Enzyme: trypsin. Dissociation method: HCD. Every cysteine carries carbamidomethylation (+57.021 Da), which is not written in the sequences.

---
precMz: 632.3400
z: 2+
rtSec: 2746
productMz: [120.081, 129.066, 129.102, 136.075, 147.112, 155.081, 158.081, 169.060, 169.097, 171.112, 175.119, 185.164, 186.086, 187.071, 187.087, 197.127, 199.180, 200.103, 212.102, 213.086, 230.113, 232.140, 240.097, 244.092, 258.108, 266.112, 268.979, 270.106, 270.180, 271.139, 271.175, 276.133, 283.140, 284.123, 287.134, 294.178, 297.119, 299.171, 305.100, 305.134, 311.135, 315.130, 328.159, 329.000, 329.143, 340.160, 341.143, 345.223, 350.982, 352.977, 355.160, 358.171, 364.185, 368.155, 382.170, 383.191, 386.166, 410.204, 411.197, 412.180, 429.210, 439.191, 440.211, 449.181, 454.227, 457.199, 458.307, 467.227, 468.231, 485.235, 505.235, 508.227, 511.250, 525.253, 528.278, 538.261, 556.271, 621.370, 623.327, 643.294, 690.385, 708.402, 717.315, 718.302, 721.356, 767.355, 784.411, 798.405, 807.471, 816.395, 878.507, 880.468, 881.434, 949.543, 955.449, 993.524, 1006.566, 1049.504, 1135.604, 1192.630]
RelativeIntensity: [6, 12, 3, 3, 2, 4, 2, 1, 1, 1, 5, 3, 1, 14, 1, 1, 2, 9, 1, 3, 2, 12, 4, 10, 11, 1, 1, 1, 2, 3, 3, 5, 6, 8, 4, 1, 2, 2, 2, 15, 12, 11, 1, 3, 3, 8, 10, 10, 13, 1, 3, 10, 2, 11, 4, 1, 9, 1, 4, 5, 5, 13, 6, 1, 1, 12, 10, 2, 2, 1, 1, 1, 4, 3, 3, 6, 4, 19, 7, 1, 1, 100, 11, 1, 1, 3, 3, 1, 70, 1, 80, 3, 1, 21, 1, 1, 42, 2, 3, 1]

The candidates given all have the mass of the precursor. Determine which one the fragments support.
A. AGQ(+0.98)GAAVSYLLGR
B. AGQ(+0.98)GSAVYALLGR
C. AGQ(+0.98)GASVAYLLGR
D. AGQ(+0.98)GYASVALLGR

A.

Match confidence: 99%
Matched peaks:
- 708.402: y6
- 878.507: y8
- 807.471: y7
- 1006.566: y10
- 949.543: y9
- 621.370: y5
- 187.071: int(GQ(+0.98))
- 439.191: b6-H2O
- 457.199: b6
- 129.066: b2
- 232.140: y2
- 368.155: b5-H2O
- 315.130: b4
- 258.108: b3
- 244.092: int(GQ(+0.98)G)
- 345.223: y3
- 458.307: y4
- 358.171: a5
- 386.166: b5
- 200.103: int(GAA)
- 623.327: prec-H2O++
- 538.261: b7-H2O
- 429.210: a6
- 175.119: y1
- 287.134: a4
- 556.271: b7
- 240.097: b3-H2O
- 329.143: int(Q(+0.98)GAA)
- 136.075: Y immonium
- 528.278: a7
- 1135.604: y11
- 297.119: b4-H2O
- 230.113: a3
- 299.171: int(GAAV)
- 364.185: int(SYL)
- 690.385: y6-H2O
- 1192.630: y12
- 171.112: int(AV)